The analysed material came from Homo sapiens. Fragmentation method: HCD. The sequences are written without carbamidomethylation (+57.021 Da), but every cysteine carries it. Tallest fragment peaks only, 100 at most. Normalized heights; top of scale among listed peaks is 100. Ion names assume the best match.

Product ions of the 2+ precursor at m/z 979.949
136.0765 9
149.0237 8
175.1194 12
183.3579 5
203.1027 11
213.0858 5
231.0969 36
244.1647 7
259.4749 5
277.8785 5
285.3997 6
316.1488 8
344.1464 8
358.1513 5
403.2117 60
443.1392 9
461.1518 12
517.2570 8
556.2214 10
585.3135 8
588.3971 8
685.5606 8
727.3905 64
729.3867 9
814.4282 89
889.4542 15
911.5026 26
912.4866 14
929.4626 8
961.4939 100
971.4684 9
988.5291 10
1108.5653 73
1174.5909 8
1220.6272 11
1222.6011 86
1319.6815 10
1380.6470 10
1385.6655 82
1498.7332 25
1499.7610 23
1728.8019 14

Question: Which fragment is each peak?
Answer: 961.4939 is y(8), 814.4282 is y(7), 1222.6011 is y(10), 1385.6655 is y(11), 1108.5653 is y(9), 727.3905 is y(6), 403.2117 is y(3), 231.0969 is b(2), 1498.7332 is y(12), 1728.8019 is y(14), 175.1194 is y(1), 461.1518 is b(4), 203.1027 is a(2), 556.2214 is b(5)-H2O, 443.1392 is b(4)-H2O, 136.0765 is immonium Y, 517.2570 is y(4), 344.1464 is internal N[+0.9840]DI, 213.0858 is b(2)-H2O

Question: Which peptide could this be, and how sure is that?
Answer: TEN[+0.9840]DIYNFFSPLNPMR
P(correct): 0.99
Also possible: -

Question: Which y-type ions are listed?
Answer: y1, y3, y4, y6, y7, y8, y9, y10, y11, y12 and y14.

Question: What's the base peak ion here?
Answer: For m/z 961.4939, the assignment is y(8): the last 8 residues (FSPLNPMR), charge 1+.